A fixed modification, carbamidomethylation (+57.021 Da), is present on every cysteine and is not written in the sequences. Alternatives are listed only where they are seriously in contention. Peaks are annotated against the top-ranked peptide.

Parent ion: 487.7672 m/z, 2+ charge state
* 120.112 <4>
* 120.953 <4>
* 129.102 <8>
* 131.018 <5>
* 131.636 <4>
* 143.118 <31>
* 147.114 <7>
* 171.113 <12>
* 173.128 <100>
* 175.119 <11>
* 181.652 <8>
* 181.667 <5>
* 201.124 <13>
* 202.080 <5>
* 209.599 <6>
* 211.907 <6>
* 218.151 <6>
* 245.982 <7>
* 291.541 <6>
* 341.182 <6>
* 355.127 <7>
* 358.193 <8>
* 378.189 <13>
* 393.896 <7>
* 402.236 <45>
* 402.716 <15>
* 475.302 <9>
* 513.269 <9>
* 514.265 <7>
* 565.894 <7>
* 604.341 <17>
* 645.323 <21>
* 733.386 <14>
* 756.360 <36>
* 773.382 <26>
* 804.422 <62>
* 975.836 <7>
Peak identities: a2 143.118 | b2 171.113 | y1 175.119 | y6-H2O 2+ 358.193 | y7 2+ 402.716 | y4 475.302 | y5 604.341 | y6 733.386 | y7 804.422
Proposed peptide: AVAEEATKR [99%]
Formula: C40H71N13O15
Theoretical neutral mass: 973.5193 Da
Error: +0.6 ppm
Share of listed intensity explained: 32%
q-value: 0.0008
Source protein: Uncharacterized oxidoreductase Rv2900c (Rv2900c, P9WJP9)
Neutral mass: 973.520 Da

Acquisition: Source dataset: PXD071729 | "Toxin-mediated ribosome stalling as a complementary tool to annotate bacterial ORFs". The sample comes from Mycobacterium tuberculosis H37Rv. Proteins were subjected to digestion with trypsin. Acquired on Orbitrap Eclipse.